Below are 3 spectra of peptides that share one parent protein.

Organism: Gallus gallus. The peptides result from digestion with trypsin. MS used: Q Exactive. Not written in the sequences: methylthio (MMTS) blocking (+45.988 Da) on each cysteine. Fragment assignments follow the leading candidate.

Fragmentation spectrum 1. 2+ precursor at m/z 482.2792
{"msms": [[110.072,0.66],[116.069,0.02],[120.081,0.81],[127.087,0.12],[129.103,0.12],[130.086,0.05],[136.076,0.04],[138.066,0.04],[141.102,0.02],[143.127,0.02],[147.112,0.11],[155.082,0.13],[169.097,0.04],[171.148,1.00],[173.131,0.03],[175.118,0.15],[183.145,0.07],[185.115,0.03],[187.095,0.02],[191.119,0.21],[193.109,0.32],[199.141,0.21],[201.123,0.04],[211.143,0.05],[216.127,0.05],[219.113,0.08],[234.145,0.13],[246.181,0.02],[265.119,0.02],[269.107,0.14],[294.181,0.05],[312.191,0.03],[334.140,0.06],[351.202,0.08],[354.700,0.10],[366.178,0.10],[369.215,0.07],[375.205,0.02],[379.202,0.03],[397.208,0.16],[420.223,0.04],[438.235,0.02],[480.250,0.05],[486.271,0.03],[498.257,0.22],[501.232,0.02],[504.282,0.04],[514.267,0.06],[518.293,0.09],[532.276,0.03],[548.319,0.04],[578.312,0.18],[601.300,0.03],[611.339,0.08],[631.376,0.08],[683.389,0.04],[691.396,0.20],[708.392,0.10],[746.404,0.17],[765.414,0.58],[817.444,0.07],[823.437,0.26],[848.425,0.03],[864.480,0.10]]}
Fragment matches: 147.112 y1 +K | 234.145 y2 +S | 397.208 y3 +Y | 498.257 y4 +T | 611.339 y5 +L | 708.392 y6 +P | 354.700 y6^2 | 765.414 y7 +G | 864.480 y8 +V | 199.141 b2 +VV | 817.444 b8 | 129.103 y1-H2O | 130.086 y1-NH3 | 480.250 y4-H2O | 171.148 a2 | 294.181 int(PLT-H2O) | 312.191 int(PLT) | 369.215 int(GPLT) | 136.076 imm Y
Peptide call: VVGPLTYSK (prob. 99%)
Probable co-eluting peptide: FADIGNTVK/2 at m/z 482.76, with 219.113 b2 | 246.181 y2 | 334.140 b3 | 518.293 y5 | 631.376 y6 | 746.404 y7

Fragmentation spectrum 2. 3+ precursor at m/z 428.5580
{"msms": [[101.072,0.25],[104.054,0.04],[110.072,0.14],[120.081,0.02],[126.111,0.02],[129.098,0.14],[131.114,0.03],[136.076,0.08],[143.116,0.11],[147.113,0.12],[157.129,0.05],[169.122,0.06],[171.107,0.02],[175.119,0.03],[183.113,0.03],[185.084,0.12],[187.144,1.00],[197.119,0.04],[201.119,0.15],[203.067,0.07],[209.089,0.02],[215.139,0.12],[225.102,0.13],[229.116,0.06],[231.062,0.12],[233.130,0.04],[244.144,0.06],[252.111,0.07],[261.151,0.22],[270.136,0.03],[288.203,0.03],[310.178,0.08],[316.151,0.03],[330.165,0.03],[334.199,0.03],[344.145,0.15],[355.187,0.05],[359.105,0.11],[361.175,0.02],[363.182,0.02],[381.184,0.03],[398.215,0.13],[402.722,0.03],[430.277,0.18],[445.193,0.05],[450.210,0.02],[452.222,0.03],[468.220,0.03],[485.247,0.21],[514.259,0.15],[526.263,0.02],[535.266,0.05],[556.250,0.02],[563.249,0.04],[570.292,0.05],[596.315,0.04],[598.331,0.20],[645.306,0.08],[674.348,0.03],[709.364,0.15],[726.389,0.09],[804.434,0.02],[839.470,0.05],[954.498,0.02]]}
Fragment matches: 147.113 y1 +K | 398.215 y3 +HN | 485.247 y4 +S | 598.331 y5 +L | 726.389 y6 +Q | 839.470 y7 +L | 954.498 y8 +D | 535.266 y9^2 +D | 215.139 b2 +TL | 330.165 b3 +D | 445.193 b4 +D | 381.184 y3-NH3 | 468.220 y4-NH3 | 709.364 y6-NH3 | 355.187 y6-NH3^2 | 526.263 y9-H2O^2 | 187.144 a2 | 203.067 int(DD-CO) | 231.062 int(DD) | 252.111 int(HN) | 344.145 int(LDD) | 452.222 int(LSHN) | 101.072 imm Q | 110.072 imm H
Peptide call: TLDDLQLSHNK (prob. 99%)

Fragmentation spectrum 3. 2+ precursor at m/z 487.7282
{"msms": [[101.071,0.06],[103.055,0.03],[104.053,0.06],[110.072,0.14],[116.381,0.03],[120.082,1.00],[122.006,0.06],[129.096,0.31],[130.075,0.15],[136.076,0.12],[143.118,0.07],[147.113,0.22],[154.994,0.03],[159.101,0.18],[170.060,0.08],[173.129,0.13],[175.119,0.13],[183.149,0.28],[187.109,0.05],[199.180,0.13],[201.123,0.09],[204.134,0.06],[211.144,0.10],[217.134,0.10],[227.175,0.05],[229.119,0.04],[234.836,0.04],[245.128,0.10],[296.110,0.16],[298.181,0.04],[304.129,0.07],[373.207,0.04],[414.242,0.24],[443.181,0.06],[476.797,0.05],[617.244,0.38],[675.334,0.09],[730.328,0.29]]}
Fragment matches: 147.113 y1 +K | 296.110 y2 +C | 443.181 y3 +F | 617.244 y5 +SS | 730.328 y6 +L | 245.128 b2 +FP | 217.134 a2 | 173.129 int(LS-CO) | 183.149 int(PL-CO) | 201.123 int(LS) | 211.144 int(PL) | 120.082 imm F
Peptide call: FPLSSFCK (prob. 99%)

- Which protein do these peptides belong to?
  Lumican (LUM, P51890).

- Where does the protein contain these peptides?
  TLDDLQLSHNK (141-151), FPLSSFCK (294-301), VVGPLTYSK (302-310).

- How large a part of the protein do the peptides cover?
  The protein has 343 residues and they cover 28 of them (8%).